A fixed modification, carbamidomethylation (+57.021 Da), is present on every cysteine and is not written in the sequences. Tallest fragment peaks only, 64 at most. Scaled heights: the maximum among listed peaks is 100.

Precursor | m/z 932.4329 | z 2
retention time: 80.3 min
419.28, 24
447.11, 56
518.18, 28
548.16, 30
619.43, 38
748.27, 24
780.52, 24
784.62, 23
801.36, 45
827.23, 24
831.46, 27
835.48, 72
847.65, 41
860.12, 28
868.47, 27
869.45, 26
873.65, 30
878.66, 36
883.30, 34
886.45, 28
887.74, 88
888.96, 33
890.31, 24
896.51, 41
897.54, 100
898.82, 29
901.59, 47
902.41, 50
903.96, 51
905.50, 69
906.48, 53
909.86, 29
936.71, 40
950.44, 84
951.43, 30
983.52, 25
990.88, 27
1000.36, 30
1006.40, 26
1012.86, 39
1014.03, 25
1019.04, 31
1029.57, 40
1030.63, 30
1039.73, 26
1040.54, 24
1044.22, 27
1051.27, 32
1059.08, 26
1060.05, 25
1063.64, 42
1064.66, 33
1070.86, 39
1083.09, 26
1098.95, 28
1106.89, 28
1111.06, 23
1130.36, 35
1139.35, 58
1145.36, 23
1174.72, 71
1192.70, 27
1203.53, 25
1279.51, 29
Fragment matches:
* 950.44 = y8
* 835.48 = y7
* 903.96 = y16++
* 801.36 = b8
* 1063.64 = y9
* 847.65 = y15++
* 896.51 = b9-H2O
* 1029.57 = b10
* 619.43 = y5
* 1064.66 = y9 13C
* 1030.63 = b10 13C
* 951.43 = y8 13C
* 1279.51 = y11
* 1192.70 = y10
* 419.28 = y3
Candidate: GIGLDESELDSEAELMR [0.99]
Formula: C76H126N20O32S
Theoretical neutral mass: 1862.8568 Da
Precursor error: -3.0 ppm
Intensity explained: 27%
Bond coverage: 9 of 16
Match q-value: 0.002
Protein match: Trimethylguanosine synthase (TGS1, Q96RS0)
Location: 79-95
Species: Homo sapiens
Neutral mass: 1862.851 Da

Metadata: This sample is of Homo sapiens origin. Sample conditions: strain: 38HK (HPV38 E6/E7-transformed keratinocytes); material: nuclear protein extract; extract: tandem affinity purification (IgG then calmodulin). Digest: trypsin. Which instrument and fragmentation? LTQ Orbitrap Elite and CID. Low-resolution MS/MS; allow 0.5 m/z on fragment masses.